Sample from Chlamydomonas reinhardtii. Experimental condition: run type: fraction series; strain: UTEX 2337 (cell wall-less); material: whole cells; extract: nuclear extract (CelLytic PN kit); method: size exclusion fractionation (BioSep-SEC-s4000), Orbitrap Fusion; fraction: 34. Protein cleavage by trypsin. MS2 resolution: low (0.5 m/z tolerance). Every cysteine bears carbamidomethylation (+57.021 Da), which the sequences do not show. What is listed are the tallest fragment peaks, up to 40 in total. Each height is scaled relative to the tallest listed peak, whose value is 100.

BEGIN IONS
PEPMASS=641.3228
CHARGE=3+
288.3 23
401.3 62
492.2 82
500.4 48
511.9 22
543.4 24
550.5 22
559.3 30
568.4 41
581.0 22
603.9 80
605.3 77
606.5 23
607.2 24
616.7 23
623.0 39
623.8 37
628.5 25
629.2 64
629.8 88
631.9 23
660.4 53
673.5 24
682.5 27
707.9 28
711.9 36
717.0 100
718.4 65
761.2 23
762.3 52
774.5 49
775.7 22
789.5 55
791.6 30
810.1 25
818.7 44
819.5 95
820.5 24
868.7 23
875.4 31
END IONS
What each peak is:
mz,ion
288.3,y2
401.3,y3
500.4,y4
819.5,y7
682.5,y12²⁺
868.7,y15²⁺
559.3,b5
774.5,b7
581.0,b11²⁺
711.9,b13²⁺
761.2,b14²⁺
810.1,y14-H2O²⁺
543.4,b10-H2O²⁺
673.5,y12-H2O²⁺ or b6
820.5,y7 M+1
Best candidate: GEVSWNTDTLGDFVLLR
ID confidence: confident, 99%
Alternative assignments: none found
Modifications: none | Formula: C86H132N22O28 | Observed mass: 1920.947 Da | Order taken from the database: G1-E2, V3-W5, N6-T7, D8-L10, D12-F13, L16-R17